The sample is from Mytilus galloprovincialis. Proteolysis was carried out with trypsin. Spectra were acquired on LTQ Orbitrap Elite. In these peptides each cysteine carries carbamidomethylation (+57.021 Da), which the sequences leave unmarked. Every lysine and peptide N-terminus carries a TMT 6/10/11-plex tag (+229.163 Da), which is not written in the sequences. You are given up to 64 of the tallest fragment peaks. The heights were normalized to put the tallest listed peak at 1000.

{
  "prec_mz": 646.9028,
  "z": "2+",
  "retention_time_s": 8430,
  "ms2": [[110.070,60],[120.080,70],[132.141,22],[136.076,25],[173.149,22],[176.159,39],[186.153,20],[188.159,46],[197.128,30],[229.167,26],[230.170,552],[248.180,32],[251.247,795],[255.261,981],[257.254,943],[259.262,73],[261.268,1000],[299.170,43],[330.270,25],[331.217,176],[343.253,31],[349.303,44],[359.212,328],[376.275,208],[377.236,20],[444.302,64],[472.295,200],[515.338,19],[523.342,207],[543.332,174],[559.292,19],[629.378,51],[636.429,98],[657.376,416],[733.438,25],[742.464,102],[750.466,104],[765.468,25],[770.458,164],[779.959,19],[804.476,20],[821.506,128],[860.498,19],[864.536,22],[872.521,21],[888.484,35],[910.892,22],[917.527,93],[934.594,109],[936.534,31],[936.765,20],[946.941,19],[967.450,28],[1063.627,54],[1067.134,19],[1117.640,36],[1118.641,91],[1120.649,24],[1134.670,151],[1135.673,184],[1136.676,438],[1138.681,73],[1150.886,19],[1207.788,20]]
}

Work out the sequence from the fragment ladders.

Precursor at m/z 646.9028 and 2+, hence neutral mass 1291.791 Da.

y series, read from the C-terminus, beginning at water plus a proton (19.018):
y1 376.275: +357.257 = K(+229.16)
y2 523.342: +147.067 = F
y3 636.429: +113.087 = L/I
y4 750.466: +114.037 = N
y5 821.506: +71.040 = A
y6 934.594: +113.088 = L/I
Final y -> MH+: 358.20 = E with the terminal +229.16

In the b series, reading runs from the N-terminus and begins at a proton (1.007):
b1 359.212: +358.205 = E with the terminal +229.16
b2 472.295: +113.083 = L/I
b3 543.332: +71.037 = A
b4 657.376: +114.044 = N
b5 770.458: +113.082 = L/I
b6 917.527: +147.069 = F
Beyond the last b ion, up to the whole peptide (MH+, less water): 357.26 = K(+229.16)

The match is the peptide ELANIFK. Its calculated mass is 1291.791 Da. The mass differences alone cannot distinguish L from I.

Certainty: confident, 99%
Peaks accounted for: 376.275 [y1 +K] | 523.342 [y2 +F] | 636.429 [y3 +I] | 750.466 [y4 +N] | 821.506 [y5 +A] | 934.594 [y6 +L] | 359.212 [b1 +E] | 472.295 [b2 +L] | 543.332 [b3 +A] | 657.376 [b4 +N] | 770.458 [b5 +I] | 917.527 [b6 +F] | 733.438 [y4-NH3] | 804.476 [y5-NH3] | 331.217 [a1] | 444.302 [a2] | 515.338 [a3] | 629.378 [a4] | 742.464 [a5] | 299.170 [int LAN] | 120.080 [imm F] | 230.170 [intact tag]